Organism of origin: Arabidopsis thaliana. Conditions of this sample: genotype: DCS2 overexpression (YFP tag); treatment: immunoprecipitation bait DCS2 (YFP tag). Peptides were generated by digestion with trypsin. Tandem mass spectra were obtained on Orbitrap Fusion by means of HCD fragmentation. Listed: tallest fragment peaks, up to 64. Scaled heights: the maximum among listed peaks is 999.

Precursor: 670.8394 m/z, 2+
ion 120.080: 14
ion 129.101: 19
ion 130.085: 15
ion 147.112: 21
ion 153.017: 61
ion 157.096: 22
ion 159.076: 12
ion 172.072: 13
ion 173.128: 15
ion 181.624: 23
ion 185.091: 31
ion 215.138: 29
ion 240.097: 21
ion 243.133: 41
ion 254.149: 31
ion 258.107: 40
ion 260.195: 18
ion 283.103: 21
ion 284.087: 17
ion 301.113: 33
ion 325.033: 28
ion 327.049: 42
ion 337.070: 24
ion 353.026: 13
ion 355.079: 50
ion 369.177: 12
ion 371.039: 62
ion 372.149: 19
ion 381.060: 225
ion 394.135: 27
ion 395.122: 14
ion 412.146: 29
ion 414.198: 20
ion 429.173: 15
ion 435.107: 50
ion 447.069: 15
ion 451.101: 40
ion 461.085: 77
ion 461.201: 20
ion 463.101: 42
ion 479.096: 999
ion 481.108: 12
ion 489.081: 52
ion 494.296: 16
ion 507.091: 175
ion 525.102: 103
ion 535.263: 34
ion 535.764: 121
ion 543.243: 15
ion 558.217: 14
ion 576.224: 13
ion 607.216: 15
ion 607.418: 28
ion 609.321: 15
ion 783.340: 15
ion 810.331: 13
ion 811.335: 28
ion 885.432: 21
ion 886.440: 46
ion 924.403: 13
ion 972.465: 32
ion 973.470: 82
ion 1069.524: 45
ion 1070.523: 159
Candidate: ASIPSFEDAYLK
Confidence: 90%
PTMs: none; Elemental formula: C62H93N13O20; Intensity explained: 9%; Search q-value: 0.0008; Species: Arabidopsis thaliana; Observed mass: 1339.664 Da; Order taken from the database: A1-S2, F6-E7, A9-Y10
Marked peaks:
120.080 imm F
129.101 y1-H2O
130.085 y1-NH3
147.112 y1
159.076 b2
254.149 b3-H2O
260.195 y2
494.296 y4
535.263 y9 2+
609.321 y5
885.432 y7
972.465 y8
1069.524 y9